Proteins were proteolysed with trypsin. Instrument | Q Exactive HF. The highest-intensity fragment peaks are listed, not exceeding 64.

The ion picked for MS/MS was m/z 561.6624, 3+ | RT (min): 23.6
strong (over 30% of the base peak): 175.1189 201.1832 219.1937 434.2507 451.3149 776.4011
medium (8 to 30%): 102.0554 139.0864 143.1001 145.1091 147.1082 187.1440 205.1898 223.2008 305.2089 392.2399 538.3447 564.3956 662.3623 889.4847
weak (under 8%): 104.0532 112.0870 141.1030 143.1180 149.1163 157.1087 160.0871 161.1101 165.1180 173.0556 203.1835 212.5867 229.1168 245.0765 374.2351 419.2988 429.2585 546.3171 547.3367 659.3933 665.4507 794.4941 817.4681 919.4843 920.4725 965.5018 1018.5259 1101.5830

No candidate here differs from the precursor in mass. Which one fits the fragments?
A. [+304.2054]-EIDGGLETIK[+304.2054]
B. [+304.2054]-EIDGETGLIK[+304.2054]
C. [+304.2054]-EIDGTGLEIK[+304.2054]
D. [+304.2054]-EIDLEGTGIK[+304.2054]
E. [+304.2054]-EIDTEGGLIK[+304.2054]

A, sequence [+304.2054]-EIDGGLETIK[+304.2054]. Match counts for b and y ions: 10 for A, 5 for B, 5 for C, 5 for D and 5 for E.

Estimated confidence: high, 99%
Fragment assignments: y1 = 451.3149, b5 = 776.4011, b1 = 434.2507, Imm-E = 102.0554, y2 = 564.3956, b6 = 889.4847, b3 = 662.3623, tag ion = 305.2089, y3 = 665.4507, b7 = 1018.5259, b2 = 547.3367, y4 = 794.4941